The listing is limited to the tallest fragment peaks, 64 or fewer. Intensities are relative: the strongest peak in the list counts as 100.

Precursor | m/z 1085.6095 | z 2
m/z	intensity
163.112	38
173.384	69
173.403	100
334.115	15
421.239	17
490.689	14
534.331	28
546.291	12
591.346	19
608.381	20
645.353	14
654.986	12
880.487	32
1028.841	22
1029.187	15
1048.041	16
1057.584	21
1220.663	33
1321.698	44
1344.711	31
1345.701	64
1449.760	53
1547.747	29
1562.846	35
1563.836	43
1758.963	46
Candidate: LLANPVIQTYEIVAVEELR (0.90)
Elemental formula: C99H164N24O30
Precursor error: -0.0 ppm
Share of listed intensity explained: 40%
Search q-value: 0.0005
From protein: Phosphoribosylformylglycinamidine synthase subunit PurS (purS, A0A0D8FVY1)
Residues: 67-85
Organism: Ferrimicrobium acidiphilum
Precursor neutral mass: 2169.204 Da
Order not shown by the fragments: L1-N4, P5-V6, E11-A14, E16-R19
Fragment assignments: 546.291: y4, 591.346: b6-NH3, 608.381: b6, 645.353: y5, 1057.584: y9, 1220.663: y10, 1321.698: y11, 1449.760: y12, 1562.846: y13, 1563.836: y13 isotope, 1758.963: y15

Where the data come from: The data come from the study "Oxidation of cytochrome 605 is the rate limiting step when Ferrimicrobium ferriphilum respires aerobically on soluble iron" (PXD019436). The biological material was derived from Ferrimicrobium acidiphilum DSM 19497. The sample: run type: fraction series; strain: DSM 19497; material: cells; fraction: basic reverse phase fraction 01. Digestion was done with trypsin. Acquisition: HCD on Orbitrap Fusion.